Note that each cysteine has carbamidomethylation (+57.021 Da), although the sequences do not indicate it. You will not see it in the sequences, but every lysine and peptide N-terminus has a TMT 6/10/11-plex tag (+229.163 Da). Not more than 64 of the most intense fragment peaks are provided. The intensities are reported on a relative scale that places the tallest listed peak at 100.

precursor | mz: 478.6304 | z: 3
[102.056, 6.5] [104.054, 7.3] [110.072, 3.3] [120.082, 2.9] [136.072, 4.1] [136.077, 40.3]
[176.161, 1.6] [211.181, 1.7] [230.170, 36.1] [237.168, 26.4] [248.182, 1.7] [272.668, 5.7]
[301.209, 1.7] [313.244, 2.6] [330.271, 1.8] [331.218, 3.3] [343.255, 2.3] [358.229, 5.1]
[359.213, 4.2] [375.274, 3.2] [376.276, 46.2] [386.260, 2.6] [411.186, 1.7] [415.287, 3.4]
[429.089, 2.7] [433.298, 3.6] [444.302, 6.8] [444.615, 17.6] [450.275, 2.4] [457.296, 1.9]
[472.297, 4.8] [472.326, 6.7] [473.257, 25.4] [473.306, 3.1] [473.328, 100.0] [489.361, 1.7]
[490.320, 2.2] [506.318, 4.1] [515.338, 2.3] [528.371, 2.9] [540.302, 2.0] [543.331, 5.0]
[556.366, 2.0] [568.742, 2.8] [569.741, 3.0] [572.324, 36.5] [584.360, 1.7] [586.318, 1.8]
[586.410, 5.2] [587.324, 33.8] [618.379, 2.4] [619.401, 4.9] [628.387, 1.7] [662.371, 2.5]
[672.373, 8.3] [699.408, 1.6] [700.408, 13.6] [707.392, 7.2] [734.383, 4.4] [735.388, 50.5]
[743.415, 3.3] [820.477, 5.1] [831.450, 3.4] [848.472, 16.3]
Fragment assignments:
- 136.077: imm. Y
- 230.170: intact tag
- 237.168: y2^2
- 358.229: b1
- 376.276: y1
- 473.257: b2
- 473.328: y2
- 572.324: b3
- 586.410: y3
- 707.392: a4
- 735.388: b4
- 820.477: a5
- 831.450: b5-NH3
- 848.472: b5
Proposed peptide: QDVYLLPK (0.99)
Elemental formula: C62[13C]8H114N12[15N]2O17
Theoretical neutral mass: 1432.8695 Da
Explained intensity: 65%
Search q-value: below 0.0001
Residues the ladder does not order: none

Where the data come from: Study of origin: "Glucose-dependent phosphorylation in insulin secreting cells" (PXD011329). Species of origin: Rattus norvegicus. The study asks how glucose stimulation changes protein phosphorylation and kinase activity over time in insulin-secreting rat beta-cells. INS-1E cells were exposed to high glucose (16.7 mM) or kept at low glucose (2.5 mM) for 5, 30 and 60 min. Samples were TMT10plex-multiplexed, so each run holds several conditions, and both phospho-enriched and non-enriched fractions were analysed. Sample conditions: strain: INS-1E; material: cell lysate; medium: Krebs-Ringer bicarbonate HEPES buffer; multiplexed conditions: high glucose 16.7 mM and low glucose 2.5 mM at 5, 30 and 60 min. Digestion of the proteins employed trypsin. Run on LTQ Orbitrap Elite.